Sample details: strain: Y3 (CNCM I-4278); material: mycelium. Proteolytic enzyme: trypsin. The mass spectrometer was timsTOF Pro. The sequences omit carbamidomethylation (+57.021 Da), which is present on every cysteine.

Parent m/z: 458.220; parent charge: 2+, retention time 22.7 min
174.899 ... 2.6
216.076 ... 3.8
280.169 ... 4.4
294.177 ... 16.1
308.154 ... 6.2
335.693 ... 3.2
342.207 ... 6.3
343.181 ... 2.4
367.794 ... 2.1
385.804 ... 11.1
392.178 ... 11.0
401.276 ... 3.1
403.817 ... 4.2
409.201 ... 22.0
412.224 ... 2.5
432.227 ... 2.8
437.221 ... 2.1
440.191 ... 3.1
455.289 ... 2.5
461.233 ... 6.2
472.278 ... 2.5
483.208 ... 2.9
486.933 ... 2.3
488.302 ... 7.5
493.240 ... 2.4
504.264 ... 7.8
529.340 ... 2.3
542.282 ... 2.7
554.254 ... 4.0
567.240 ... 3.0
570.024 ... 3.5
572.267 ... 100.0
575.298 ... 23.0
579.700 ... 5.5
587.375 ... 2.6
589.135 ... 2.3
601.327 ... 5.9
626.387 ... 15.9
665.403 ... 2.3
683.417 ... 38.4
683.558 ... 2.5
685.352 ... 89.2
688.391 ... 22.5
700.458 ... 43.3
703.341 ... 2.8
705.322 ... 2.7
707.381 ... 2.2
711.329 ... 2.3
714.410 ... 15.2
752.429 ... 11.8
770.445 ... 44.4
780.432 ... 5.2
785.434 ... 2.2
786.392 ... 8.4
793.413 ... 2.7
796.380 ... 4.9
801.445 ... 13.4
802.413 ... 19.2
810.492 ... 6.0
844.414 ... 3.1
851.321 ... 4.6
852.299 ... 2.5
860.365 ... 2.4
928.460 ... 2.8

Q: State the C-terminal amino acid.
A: Lysine, i.e. K.

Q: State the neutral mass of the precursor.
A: 914.425 Da, i.e. (m/z − 1.00728) × 2.

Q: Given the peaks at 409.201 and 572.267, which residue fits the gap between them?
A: A difference of 163.066 is observed; it matches tyrosine (Y), residue mass 163.063.

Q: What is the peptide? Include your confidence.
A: ETLYDFK
Confidence in the match: almost certain

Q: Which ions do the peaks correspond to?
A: 572.27: y4 | 685.35: y5 | 409.20: y3 | 294.18: y2 | 392.18: y3-17 | 786.39: y6 | 554.25: y4-18 | 343.18: y5(2+)

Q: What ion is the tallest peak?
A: The signal at m/z 572.267 is annotated y4: the last 4 residues (YDFK), charge 1+.

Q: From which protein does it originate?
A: inositol-3-phosphate synthase (PDIGIT_LOCUS14147, A0A9W4USD0), residues 66 to 72.

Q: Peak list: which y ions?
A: y2, y3, y4, y5 and y6.